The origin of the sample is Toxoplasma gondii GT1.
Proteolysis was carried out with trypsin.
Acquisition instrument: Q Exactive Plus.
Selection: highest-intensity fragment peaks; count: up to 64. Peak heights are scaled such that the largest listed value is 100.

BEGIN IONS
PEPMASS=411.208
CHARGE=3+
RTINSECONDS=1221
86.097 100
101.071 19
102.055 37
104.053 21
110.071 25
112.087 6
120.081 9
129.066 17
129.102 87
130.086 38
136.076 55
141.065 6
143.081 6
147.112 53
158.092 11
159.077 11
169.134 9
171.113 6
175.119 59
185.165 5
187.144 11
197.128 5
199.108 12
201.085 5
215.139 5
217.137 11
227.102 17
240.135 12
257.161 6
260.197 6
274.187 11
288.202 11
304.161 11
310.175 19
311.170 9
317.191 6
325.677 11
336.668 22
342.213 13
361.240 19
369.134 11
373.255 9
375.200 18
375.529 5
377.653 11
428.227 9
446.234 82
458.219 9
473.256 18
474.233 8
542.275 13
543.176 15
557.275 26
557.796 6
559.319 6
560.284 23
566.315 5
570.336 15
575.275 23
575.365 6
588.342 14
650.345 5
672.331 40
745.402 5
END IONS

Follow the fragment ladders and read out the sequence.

The uncharged mass of the precursor at m/z 411.208 (3+) is 1230.602 Da.

Take water plus a proton (19.018) as the start and read the y series from the C-terminus:
y1 175.119: +156.101 = R
y2 304.161: +129.042 = E
y3 375.200: +71.039 = A
y4 446.234: +71.034 = A
y5 575.275: +129.041 = E
y6 672.331: +97.056 = P
Mass difference, last y ion to MH+: 559.28 = an unread stretch

Take a proton (1.007) as the start and read the b series from the N-terminus:
b? 342.213: +341.206 = an unread stretch
b? 473.256: +131.043 = M
b? 560.284: +87.028 = S

These singly charged ions give only part of the sequence: <gap 341.206>MSPEAAER.

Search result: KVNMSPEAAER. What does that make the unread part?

341.206: KVN, 341.206 by calculation
Calculated mass 1230.603 Da; observed 1230.602 Da.

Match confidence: firm
Marked peaks: immonium E = 102.055; immonium M = 104.053; immonium R-NH3 = 112.087; y1-NH3 = 158.092; y1 = 175.119; y2 = 304.161; y6++ = 336.668; b3 = 342.213; y3 = 375.200; y4-H2O = 428.227; y4 = 446.234; b4 = 473.256; b5-H2O = 542.275; b5 = 560.284; y5 = 575.275; y6 = 672.331